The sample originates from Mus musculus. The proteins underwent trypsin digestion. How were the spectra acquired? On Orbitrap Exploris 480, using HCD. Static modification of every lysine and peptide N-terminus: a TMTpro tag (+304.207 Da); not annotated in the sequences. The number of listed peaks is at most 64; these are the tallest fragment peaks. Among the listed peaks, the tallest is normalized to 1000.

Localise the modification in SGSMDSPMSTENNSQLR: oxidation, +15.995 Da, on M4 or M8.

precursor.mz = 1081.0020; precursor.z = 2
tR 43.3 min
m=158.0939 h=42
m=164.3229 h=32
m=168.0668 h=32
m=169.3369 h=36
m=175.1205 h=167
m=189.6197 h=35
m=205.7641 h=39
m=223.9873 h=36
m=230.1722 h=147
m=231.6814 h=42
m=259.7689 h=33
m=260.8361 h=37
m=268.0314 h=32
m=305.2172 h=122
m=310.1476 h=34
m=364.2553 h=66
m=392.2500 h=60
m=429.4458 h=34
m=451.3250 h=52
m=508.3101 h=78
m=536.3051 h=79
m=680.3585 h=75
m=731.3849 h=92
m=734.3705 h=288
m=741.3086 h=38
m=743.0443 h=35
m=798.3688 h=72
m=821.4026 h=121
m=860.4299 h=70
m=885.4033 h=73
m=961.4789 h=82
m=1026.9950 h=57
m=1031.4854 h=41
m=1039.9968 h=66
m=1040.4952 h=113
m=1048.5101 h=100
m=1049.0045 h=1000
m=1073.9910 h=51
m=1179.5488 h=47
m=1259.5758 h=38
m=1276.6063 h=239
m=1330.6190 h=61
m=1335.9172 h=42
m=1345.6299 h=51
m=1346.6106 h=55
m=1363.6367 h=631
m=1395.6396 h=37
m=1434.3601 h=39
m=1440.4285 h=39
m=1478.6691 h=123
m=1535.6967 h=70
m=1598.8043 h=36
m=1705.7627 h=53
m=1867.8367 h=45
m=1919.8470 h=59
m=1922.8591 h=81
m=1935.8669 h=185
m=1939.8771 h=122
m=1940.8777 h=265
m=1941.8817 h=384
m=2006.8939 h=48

Placement on M4 fits y11 at 1276.6063, y12 at 1363.6367 and y13 at 1478.6691; placement on M8 does not. With the modification at M4, the peptide reads SGSM(ox)DSPMSTENNSQLR.

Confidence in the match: 99%
Peak annotations:
ion	m/z
y1	175.1205
y6	731.3849
y7	860.4299
y8	961.4789
y9	1048.5101
y10	1179.5488
y11	1276.6063
y12	1363.6367
y13	1478.6691
b1	392.2500
b3	536.3051
b5	798.3688
b6	885.4033
y1-17	158.0939
y9-17	1031.4854
y11-17	1259.5758
y12-18	1345.6299
y12-17	1346.6106
y16-64	1705.7627
b5-64	734.3705
b6-64	821.4026
a1	364.2553
a3	508.3101
precursor-64^2	1049.0045
intact tag	305.2172